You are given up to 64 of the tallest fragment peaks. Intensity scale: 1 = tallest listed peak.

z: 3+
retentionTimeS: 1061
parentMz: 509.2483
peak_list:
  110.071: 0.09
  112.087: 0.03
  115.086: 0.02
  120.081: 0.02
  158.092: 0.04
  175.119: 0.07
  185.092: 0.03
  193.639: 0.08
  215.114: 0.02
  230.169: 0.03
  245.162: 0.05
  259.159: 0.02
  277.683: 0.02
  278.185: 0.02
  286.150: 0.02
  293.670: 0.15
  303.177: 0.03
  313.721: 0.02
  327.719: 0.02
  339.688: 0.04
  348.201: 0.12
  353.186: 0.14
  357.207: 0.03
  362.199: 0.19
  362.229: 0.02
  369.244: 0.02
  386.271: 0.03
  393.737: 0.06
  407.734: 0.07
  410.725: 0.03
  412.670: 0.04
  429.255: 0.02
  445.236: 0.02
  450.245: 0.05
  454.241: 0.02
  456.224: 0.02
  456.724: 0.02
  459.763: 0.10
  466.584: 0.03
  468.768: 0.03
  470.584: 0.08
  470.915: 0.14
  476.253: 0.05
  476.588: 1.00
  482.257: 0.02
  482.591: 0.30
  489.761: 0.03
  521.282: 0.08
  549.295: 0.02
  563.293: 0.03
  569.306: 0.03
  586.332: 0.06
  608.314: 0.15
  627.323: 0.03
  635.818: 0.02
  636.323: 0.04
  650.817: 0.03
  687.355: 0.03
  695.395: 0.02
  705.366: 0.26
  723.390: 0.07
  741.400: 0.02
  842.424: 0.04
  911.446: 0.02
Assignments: 175.119 y1 +R, 303.177 y3 +AG, 450.245 y4 +F, 521.282 y5 +A, 608.314 y6 +S, 705.366 y7 +P, 353.186 y7²⁺, 842.424 y8 +H, 386.271 b1 +(tmt)-R, 193.639 b1²⁺, 259.159 b2²⁺ +M, 158.092 y1-NH3, 215.114 y2-NH3, 286.150 y3-NH3, 687.355 y7-H2O, 911.446 y9-H3PO4, 456.224 y9-H3PO4²⁺, 586.332 b3-H3PO4, 293.670 b3-H3PO4²⁺, 723.390 b4-H3PO4, 362.199 b4-H3PO4²⁺, 410.725 b5-H3PO4²⁺, 454.241 b6-H3PO4²⁺, 489.761 b7-H3PO4²⁺, 563.293 b8-H3PO4²⁺, 627.323 b10-H3PO4²⁺, 476.588 prec-H3PO4³⁺, 185.092 PS internal, 110.071 Imm-H, 112.087 Imm-R-NH3, 120.081 Imm-F, 230.169 whole tag
Rank 1: (tmt)-RMS(ph)HPSAFAGR
Match probability: 99%
Modifications: a TMT 6/10/11-plex tag on the N-terminus and phosphorylation on S3
Calculated monoisotopic mass: 1524.7224 Da
Precursor mass error: +0.5 ppm
Share of listed intensity explained: 65%
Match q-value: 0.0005
Species: Danio rerio
Measured neutral mass: 1524.723 Da
Order not shown by the fragments: A9-G10

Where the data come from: Biological source: Danio rerio. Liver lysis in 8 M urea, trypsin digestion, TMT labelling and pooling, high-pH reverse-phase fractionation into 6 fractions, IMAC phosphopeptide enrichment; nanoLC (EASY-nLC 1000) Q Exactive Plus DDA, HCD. Enzymatic digestion was performed using trypsin. MS/MS on Q Exactive Plus, fragmentation by HCD.